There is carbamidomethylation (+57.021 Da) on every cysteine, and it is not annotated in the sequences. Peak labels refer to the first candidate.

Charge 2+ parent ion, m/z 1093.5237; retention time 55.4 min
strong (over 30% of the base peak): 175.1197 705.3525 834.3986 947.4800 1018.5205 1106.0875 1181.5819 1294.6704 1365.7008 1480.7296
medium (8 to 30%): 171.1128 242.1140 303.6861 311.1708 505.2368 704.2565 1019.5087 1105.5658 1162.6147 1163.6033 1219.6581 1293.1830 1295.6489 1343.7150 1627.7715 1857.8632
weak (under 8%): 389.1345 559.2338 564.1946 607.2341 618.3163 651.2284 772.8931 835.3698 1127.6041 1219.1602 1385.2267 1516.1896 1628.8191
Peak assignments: y1 +R (175.1197); y4 +TND (505.2368); y5 +L (618.3163); y6 +S (705.3525); y7 +E (834.3986); y8 +L (947.4800); y9 +A (1018.5205); y10 +Y (1181.5819); y11 +L (1294.6704); y12 +A (1365.7008); y13 +D (1480.7296); y14 +F (1627.7715); y16 +DD (1857.8632); b2 +VA (171.1128); b6 (559.2338); b4-H2O (311.1708)
Shortlist:
#1 VASADDFDALYALESLTNDR - 99%
Chemical formula: C94H144N24O36
Monoisotopic mass: 2185.0175 Da
Matched intensity: 63%
Bond coverage: 14 of 19
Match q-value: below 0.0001
Order taken from the database: V1-A2, S3-A4, T17-D19

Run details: Species sampled: Burkholderia sp. H5.7(2011). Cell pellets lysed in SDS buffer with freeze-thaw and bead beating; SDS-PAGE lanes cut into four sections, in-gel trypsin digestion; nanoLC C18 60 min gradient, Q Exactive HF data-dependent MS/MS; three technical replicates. Sample conditions: strain: SRS-46; genome: SAMN08567954; material: cells; treatment: uranyl nitrate; dose: 1000 µM uranium; time: 1 day; medium: 4 M medium with 0.04% yeast extract. The digesting enzyme was trypsin.